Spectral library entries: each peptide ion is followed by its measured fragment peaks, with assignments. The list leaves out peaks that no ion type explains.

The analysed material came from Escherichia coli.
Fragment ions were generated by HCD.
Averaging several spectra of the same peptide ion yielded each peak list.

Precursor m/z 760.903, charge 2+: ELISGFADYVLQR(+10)
215.1385 100 [a2]; 120.0806 90 [imm(F)]; 688.3999 51 [y5]
136.0754 42 [imm(Y)]; 185.1270 42 [y1]; 243.1333 37 [b2]
1165.5836 34 [y10]; 874.4632 23 [y7]; 201.1228 19 [internal IS]
1078.5527 18 [y9]; 102.0550 16 [a1]; 803.4265 16 [y6]
225.1228 15 [b2-H2O]; 101.0710 13 [imm(Q)]; 242.1491 12 [internal LQ]
173.1280 12 [internal IS-CO]; 426.2686 12 [y3]; 183.1124 11 [internal IS-H2O]
313.1850 9 [y2]
Certainty: very high

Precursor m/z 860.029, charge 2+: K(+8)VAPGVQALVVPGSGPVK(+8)
649.3741 100 [y7]; 137.1161 29 [y1-H2O]; 748.4423 21 [y8]
382.2073 19 [internal PGVQ]; 566.3283 16 [internal PGVQAL]; 408.2683 12 [y4]
847.5103 11 [y9]; 351.2471 10 [y3]; 155.1266 10 [y1]
1031.6315 9 [y11]; 313.1859 9 [internal QAL]; 960.5941 9 [y10]
226.1179 9 [internal APG]; 631.3638 8 [y7-H2O]; 495.3000 8 [y5]
307.2209 8 [b3]; 552.3209 8 [y6]; 289.2107 6 [b3-H2O]
Certainty: very high